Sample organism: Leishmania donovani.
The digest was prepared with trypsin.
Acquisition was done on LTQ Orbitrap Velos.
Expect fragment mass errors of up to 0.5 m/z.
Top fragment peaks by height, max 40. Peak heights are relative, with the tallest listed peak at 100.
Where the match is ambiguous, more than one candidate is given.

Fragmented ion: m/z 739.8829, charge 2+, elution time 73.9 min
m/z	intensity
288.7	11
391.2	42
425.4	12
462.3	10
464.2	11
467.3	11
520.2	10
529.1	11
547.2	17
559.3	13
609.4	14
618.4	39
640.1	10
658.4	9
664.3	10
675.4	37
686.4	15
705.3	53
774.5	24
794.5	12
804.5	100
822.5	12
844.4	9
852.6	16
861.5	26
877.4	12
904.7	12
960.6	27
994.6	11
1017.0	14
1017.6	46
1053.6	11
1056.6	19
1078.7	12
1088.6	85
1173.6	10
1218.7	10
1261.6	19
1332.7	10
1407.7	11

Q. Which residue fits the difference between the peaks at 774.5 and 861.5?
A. Subtraction gives 87.0, which matches the residue mass of serine (S) (87.0).

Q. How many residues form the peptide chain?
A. 15 residues long.

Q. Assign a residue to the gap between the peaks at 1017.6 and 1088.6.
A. A residue mass of 71.0, that of alanine (A), matches the observed gap of 71.0.

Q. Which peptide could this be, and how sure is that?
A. YVQAGGVVSAEEAAK
Conf.: 99%

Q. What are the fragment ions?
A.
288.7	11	?
391.2	42	b3
425.4	12	?
462.3	10	b4
464.2	11	?
467.3	11	?
520.2	10	?
529.1	11	?
547.2	17	y5
559.3	13	b6-NH3
609.4	14	?
618.4	39	y6
640.1	10	?
658.4	9	b7-NH3 or y14²⁺
664.3	10	?
675.4	37	b7
686.4	15	?
705.3	53	y7
774.5	24	b8
794.5	12	?
804.5	100	y8
822.5	12	?
844.4	9	b9-NH3
852.6	16	?
861.5	26	b9
877.4	12	?
904.7	12	?
960.6	27	y10
994.6	11	?
1017.0	14	?
1017.6	46	y11
1053.6	11	?
1056.6	19	?
1078.7	12	?
1088.6	85	y12
1173.6	10	b12-NH3
1218.7	10	?
1261.6	19	b13
1332.7	10	b14
1407.7	11	?

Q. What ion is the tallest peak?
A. Peak at m/z 804.5, assigned y8: the last 8 residues (VSAEEAAK), charge 1+.

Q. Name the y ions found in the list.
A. y5, y6, y7, y8, y10, y11 and y12.